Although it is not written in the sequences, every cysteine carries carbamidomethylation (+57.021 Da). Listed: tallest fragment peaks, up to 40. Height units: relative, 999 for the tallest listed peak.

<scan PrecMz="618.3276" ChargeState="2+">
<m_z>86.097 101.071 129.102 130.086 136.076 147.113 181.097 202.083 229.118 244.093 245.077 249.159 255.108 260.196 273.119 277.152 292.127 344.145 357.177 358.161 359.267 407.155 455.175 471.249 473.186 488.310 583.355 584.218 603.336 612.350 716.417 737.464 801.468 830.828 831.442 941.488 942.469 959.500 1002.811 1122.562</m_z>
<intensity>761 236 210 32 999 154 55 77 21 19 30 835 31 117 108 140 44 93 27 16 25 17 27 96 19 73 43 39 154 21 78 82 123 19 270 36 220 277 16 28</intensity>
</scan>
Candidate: LYQDIDEVIK, 99%
Molecular formula: C56H90N12O19
Source protein: A-type ATP synthase subunit I (atpI, A0A060HN12)
Position in protein: 62-71
Organism: Nitrososphaera viennensis
Residues whose order the peaks leave open: none
Fragment matches: imm L/I at 86.097, imm Q at 101.071, y1-18 at 129.102, y1-17 at 130.086, imm Y at 136.076, y1 at 147.113, int. DI at 229.118, int. QD at 244.093, int. DE at 245.077, a2 at 249.159, y2 at 260.196, b2 at 277.152, int. YQ at 292.127, int. DID at 344.145, int. QDI at 357.177, int. IDE at 358.161, y3 at 359.267, int. YQD at 407.155, y8-18^2 at 471.249, int. DIDE at 473.186, y4 at 488.310, y5 at 603.336, y6 at 716.417, y7 at 831.442, y8-18 at 941.488, y8-17 at 942.469, y8 at 959.500, y9 at 1122.562

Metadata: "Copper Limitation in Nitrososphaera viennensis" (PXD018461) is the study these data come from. The sample is from Nitrososphaera viennensis EN76. The sample: strain: EN76; material: cells; treatment: copper limitation (TETA chelator); time: 13 days; extract: TRIzol protein extract. The sample was digested using trypsin. Run on Q Exactive Plus. The software merged each recognised isotope cluster into one peak at charge 1.